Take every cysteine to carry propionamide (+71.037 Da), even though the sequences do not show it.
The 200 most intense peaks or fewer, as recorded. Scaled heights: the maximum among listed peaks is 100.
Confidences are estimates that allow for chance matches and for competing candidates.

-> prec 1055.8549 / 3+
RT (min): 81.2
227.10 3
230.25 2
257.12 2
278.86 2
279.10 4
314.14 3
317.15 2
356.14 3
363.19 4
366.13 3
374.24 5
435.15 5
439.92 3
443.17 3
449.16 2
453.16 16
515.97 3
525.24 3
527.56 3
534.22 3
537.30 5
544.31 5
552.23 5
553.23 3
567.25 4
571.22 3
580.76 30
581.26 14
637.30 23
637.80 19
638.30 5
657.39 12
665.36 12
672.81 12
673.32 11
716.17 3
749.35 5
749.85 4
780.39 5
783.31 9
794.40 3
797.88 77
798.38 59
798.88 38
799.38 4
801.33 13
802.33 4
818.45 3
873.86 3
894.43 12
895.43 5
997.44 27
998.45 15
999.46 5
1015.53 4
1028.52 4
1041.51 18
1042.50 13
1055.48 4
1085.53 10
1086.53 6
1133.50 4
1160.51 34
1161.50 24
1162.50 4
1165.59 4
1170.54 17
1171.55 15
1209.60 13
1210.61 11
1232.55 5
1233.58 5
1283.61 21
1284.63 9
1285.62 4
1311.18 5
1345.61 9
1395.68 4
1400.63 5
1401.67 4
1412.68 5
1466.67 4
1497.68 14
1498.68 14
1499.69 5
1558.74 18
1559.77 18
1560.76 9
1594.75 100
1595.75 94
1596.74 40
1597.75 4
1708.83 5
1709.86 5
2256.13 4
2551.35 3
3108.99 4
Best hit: KVTGTLDANRSSYDVFQLEFNDGAYNIK
Confidence in the match: 90%
Could also be: none
PTMs: none
Elemental formula: C140H213N37O47
Theoretical neutral mass: 3164.5415 Da
Error: +0.4 ppm
Bonds covered: 9 of 27
Protein: Fascin (FSCN1, Q16658)
Location: 399-426
Precursor neutral mass: 3164.543 Da
Order not fixed by the main ion series: K1-V15, F16-Q17, G23-A24, N26-K28
Labelled peaks: y3+ (374.24), y4+ (537.30), y6+ (665.36), y7+ (780.39), y8+ (894.43), y8+ iso1 (895.43), y9+ (1041.51), y10+ (1170.54), y10+ iso1 (1171.55), y11+ (1283.61), y13+ (1558.74)
Further peaks fit a co-eluting peptide: SPEEGAETPVYLALLPPDAEGPHGQFVSEK [z=3] - b3+ (314.14), y3+ (363.19), b4+ (443.17), y7+ (794.40), b10+ (997.44), y9+ (1028.52), y10+ (1085.53), b11+ (1160.51), y15+ (1594.75)

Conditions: Material from Homo sapiens was analysed. Recorded for this sample: material: brain tissue, Brodmann area 39; extract: sarkosyl-insoluble fraction; clinical group: progressive supranuclear palsy. Proteolysis: trypsin. Fragmentation: HCD; instrument: Q Exactive HF.